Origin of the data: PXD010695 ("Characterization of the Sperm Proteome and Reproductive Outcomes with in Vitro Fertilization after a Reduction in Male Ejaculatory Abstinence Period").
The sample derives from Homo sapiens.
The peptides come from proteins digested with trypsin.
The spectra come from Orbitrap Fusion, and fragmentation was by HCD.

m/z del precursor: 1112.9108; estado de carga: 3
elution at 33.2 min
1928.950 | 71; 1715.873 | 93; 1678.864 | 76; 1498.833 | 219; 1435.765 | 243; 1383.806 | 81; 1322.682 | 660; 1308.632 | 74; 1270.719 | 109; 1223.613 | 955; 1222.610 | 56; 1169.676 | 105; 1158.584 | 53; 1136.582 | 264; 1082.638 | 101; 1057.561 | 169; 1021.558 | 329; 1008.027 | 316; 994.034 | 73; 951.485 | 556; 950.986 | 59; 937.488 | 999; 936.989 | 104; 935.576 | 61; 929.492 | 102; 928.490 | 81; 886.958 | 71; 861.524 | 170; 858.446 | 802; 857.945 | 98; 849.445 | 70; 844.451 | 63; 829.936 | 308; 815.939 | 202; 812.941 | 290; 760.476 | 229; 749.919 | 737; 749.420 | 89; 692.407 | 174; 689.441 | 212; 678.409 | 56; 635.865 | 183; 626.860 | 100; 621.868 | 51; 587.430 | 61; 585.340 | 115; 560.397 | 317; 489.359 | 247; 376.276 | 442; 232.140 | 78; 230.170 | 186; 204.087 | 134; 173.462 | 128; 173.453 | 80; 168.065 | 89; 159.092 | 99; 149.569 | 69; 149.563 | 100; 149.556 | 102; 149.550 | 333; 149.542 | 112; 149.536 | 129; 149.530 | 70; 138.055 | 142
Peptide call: [TMT6plex]-K[TMT6plex]GGFSFSTLDC[Carbamidomethyl]GWIVSDC[Carbamidomethyl]TAEALK[TMT6plex]
Assignment confidence: 99%
Modified residues: a TMT 6/10/11-plex tag on the N-terminus, a TMT 6/10/11-plex tag on K1, carbamidomethylation on C11, carbamidomethylation on C18 and a TMT 6/10/11-plex tag on K24
Mass error: -1.0 ppm
Bonds covered: 20 of 23
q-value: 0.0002
Species: Homo sapiens
Measured neutral mass: 3335.711 Da
Residues the ladder does not order: G2-S5
Identified fragments: 376.276 -> y1 | 489.359 -> y2 | 560.397 -> y3 | 689.441 -> y4 | 760.476 -> y5 | 861.524 -> y6 | 1021.558 -> y7 | 1136.582 -> y8 | 1223.613 -> y9 | 1322.682 -> y10 | 1435.765 -> y11 | 1678.864 -> y13 | 587.430 -> b1 | 935.576 -> b5 | 1082.638 -> b6 | 1169.676 -> b7 | 585.340 -> b7²⁺ | 1270.719 -> b8 | 635.865 -> b8²⁺ | 1383.806 -> b9 | 692.407 -> b9²⁺ | 1498.833 -> b10 | 749.919 -> b10²⁺ | 829.936 -> b11²⁺ | 1715.873 -> b12 | 858.446 -> b12²⁺ | 951.485 -> b13²⁺ | 1008.027 -> b14²⁺ | 1057.561 -> b15²⁺ | 1158.584 -> b17²⁺ | 626.860 -> b8-H2O²⁺ | 849.445 -> b12-H2O²⁺ | 159.092 -> Imm-W | 230.170 -> tag ion